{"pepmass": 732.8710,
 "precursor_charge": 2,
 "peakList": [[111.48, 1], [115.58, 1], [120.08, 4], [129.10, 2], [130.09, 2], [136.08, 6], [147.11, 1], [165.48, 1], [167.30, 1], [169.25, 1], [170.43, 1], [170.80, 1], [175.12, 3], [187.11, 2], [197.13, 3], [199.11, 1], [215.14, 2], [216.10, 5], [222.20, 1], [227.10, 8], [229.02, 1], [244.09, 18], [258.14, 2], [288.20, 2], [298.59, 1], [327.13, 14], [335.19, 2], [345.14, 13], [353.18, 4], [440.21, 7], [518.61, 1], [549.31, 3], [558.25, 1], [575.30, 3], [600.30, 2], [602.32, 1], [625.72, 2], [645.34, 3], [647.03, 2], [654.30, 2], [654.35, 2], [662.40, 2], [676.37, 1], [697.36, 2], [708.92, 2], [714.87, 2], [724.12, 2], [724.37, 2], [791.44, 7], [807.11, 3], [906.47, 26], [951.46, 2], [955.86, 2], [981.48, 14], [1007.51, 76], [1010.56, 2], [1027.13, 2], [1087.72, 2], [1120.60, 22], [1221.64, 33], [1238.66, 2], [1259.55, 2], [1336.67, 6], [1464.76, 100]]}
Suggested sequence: (cam)-ADTLTDEINFLR
Posterior probability: 70%
Next best: anything else - 30%
Ion assignments: {"F immonium": 120.08, "y1": 175.12, "int. TL-H2O": 197.13, "int. TL": 215.14, "a2": 216.10, "b2": 244.09, "y2": 288.20, "b3-H2O": 327.13, "b3": 345.14, "b4-H2O": 440.21, "y4": 549.31, "y10-H2O++": 602.32, "y5": 662.40, "y6": 791.44, "y7": 906.47, "y8": 1007.51, "y9": 1120.60, "y10": 1221.64, "y11": 1336.67}

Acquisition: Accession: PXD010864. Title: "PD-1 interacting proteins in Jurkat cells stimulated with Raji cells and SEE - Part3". The sample comes from Homo sapiens. Experimental condition: strain: Jurkat T cells with Raji B cells; material: cell lysate; extract: Strep-Tactin affinity purification of PD-1 complexes. Protease for the digest: trypsin. Data acquired on Orbitrap Fusion Lumos. Fragment m/z values are singly charged equivalents where a charge could be assigned, and as recorded otherwise.